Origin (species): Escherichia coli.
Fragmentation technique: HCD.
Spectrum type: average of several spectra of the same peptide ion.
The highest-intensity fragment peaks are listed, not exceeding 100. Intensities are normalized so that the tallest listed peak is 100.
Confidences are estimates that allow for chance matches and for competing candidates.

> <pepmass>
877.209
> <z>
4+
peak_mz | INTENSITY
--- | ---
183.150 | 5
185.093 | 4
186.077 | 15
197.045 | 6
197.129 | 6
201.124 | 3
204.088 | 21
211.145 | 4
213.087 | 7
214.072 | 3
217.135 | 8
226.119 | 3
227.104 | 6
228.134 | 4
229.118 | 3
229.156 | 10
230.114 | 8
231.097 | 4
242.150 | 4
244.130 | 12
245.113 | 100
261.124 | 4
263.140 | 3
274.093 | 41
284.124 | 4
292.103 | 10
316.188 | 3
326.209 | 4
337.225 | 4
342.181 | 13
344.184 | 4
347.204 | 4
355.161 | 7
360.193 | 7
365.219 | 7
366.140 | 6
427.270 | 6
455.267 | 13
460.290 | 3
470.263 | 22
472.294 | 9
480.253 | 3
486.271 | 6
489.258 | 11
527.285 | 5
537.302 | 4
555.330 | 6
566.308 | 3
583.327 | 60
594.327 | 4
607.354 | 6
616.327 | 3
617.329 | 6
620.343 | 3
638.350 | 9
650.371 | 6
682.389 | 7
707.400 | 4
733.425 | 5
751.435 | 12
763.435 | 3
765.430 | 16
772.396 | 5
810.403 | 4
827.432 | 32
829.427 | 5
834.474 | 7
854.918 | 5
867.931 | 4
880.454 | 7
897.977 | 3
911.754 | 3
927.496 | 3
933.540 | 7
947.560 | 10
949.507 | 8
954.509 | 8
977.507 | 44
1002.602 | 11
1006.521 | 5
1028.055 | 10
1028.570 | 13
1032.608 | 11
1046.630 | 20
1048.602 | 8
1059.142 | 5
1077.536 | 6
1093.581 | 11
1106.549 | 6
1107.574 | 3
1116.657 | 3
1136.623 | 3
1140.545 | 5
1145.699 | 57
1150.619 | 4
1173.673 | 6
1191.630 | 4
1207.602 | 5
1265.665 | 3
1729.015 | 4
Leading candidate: GIGLTHALADVSGLAFDRIFMITEPDGTFITAR (confidence 99%)
Modified residues: none; Chemical formula: C158H249N41O47S; Calculated mass: 3504.8075 Da; Bonds covered: 18 of 32; Source protein: Uncharacterized protein YcbX (ycbX, P75863); Order not fixed by the main ion series: G1-G3, L4-A7, S12-R18, G27-T28, T31-R33
Interpreted peaks:
ion	m/z
b_3	228.134
y_3	347.204
y_4	460.290
y_9-H2O^2+	480.253
y_9^2+	489.258
y_5	607.354
b_7	650.371
b_8	763.435
y_7	765.430
b_9	834.474
y_8	880.454
b_18^2+	897.977
b_10	949.507
b_19^2+	954.509
y_9	977.507
b_20^2+	1028.055
b_20^2+ M+1	1028.570
b_11	1048.602
b_21^2+	1093.581
y_10	1106.549
b_23-H2O^2+	1191.630
y_11	1207.602